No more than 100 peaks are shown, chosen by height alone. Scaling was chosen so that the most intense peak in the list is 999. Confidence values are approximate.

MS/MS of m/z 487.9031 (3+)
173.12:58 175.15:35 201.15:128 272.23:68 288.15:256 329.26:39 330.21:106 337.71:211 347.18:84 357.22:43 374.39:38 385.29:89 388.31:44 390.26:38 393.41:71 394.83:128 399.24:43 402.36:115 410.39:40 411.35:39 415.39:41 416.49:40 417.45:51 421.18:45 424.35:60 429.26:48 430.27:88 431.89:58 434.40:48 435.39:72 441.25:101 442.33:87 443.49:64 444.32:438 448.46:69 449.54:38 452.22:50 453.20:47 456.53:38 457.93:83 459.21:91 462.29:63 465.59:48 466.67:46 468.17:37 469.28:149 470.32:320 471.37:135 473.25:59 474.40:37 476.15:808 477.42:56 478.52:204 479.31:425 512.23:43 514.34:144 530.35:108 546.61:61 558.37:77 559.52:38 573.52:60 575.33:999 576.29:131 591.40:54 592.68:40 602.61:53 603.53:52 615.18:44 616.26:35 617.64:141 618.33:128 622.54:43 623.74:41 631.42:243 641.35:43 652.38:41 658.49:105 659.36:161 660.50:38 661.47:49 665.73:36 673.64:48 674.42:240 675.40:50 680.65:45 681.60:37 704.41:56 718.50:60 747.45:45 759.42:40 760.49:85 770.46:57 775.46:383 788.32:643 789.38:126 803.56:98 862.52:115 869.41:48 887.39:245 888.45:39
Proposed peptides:
- TVEEAEEVVEEAK [0.99]
Molecular formula: C61H100N14O27
Monoisotopic mass: 1460.6882 Da
Mass error: -0.5 ppm
Matched intensity: 53%
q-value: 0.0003
Annotation: 173.12 [a2], 201.15 [b2], 288.15 [y5^2], 330.21 [b3 or b6^2], 337.71 [y6^2], 347.18 [y3], 394.83 [b7^2], 402.36 [y7^2], 441.25 [b4-18], 444.32 [b8^2], 457.93 [y8-18^2], 459.21 [b4], 476.15 [y4], 512.23 [b5-18], 530.35 [b5], 575.33 [y5], 576.29 [y5 iso1], 631.42 [y11^2], 658.49 [b12^2], 659.36 [b6], 660.50 [b6 iso1], 674.42 [y6], 675.40 [y6 iso1], 788.32 [b7], 789.38 [b7 iso1], 803.56 [y7], 887.39 [b8], 888.45 [b8 iso1]

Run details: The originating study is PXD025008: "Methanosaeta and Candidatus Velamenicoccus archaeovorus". Sample details: run type: fraction series; organism: Methanosaeta and Candidatus Velamenicoccus archaeovorus (enrichment culture); material: cells; medium: methanogenic medium with limonene as carbon source; fraction: gel slice 02. Cleavage enzyme: trypsin. Precursors were fragmented using CID; instrument: LTQ Orbitrap Velos. MS2 resolution: low (0.5 m/z tolerance).